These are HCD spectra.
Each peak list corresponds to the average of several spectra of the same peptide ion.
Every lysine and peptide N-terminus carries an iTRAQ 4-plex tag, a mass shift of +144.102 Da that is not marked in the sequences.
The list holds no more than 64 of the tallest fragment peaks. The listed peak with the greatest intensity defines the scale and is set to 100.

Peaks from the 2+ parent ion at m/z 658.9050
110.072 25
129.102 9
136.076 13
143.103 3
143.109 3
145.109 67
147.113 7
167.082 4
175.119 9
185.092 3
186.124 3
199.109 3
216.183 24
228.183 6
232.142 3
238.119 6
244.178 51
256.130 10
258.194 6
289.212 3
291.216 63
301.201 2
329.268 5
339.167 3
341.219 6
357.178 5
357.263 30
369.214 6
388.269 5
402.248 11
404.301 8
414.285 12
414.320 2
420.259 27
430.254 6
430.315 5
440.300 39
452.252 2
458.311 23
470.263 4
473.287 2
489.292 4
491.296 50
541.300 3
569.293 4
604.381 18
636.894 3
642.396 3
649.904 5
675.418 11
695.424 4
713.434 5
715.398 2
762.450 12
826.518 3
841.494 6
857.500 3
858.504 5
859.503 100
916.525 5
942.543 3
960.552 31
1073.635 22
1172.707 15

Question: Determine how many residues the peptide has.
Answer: It contains 10 residues.

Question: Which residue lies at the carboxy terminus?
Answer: Lysine, K.

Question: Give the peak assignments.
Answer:
mz,ion
859.503,y7
145.109,intact tag
291.216,y1
244.178,b1
491.296,y3
440.300,b3-H2O
960.552,y8
357.263,b2
420.259,y2
216.183,a1
458.311,b3
1073.635,y9
604.381,y4
762.450,y6
675.418,y5
402.248,y2-H2O
256.130,int(PSA)
369.214,int(PSAI)
238.119,int(PSA-H2O)
430.254,y7++
841.494,y7-H2O
649.904,precursor-H2O++
329.268,a2
357.178,int(TPSA)
713.434,b6
430.315,a3
695.424,b6-H2O
569.293,int(PSAIAE)
167.082,int(PS-H2O)
642.396,b5
185.092,int(PS)
826.518,b7
942.543,y8-H2O
199.109,int(TP)
473.287,y3-H2O

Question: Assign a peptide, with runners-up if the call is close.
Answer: VITPSAIAEK, probability 0.99

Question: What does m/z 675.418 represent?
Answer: Identity of m/z 675.418: y5 - the last 5 residues (AIAEK), charge 1+.

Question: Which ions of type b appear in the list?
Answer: b1, b2, b3, b5, b6 and b7.

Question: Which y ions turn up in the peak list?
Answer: y1, y2, y3, y4, y5, y6, y7, y8 and y9.